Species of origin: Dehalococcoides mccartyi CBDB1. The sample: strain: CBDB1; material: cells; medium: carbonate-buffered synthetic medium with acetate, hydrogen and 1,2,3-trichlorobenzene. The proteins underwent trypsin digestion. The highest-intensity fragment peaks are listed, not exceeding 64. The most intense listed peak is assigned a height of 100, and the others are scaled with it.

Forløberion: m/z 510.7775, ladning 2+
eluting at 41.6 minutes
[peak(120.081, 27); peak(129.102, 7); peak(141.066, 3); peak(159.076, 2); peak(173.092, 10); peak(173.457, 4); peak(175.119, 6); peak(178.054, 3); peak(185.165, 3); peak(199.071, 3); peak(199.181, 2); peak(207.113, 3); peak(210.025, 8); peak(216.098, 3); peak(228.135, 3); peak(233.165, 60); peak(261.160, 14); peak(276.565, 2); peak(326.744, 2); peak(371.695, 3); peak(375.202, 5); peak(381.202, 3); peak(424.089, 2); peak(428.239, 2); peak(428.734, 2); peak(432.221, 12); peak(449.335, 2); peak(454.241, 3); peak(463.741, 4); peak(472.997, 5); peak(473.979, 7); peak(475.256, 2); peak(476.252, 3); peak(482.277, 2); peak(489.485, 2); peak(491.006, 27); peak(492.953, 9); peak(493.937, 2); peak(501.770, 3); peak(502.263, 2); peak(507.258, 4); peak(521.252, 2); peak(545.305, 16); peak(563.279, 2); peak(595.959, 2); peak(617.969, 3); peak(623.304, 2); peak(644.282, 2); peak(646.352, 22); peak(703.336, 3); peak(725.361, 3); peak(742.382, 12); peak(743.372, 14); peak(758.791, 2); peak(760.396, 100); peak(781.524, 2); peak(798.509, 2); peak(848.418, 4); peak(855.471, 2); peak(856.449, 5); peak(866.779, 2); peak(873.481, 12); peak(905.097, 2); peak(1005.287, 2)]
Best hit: FLNTIQER
Conf.: confident, 99%
Modified residues: none; Theoretical neutral mass: 1019.5400 Da; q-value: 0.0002; Protein match: PAC2 family protein (cbdbA867, A0A916NV00); Organism: Dehalococcoides mccartyi; Residues the ladder does not order: Q6-E7
Ion assignments: 175.119 -> y1 | 432.221 -> y3 | 545.305 -> y4 | 646.352 -> y5 | 760.396 -> y6 | 873.481 -> y7 | 261.160 -> b2 | 375.202 -> b3 | 476.252 -> b4 | 742.382 -> y6-H2O | 743.372 -> y6-NH3 | 371.695 -> y6-H2O++ | 855.471 -> y7-H2O | 856.449 -> y7-NH3 | 428.239 -> y7-H2O++ | 428.734 -> y7-NH3++ | 233.165 -> a2 | 501.770 -> p-H2O++ | 502.263 -> p-NH3++ | 216.098 -> int. NT | 228.135 -> int. LN | 120.081 -> immonium F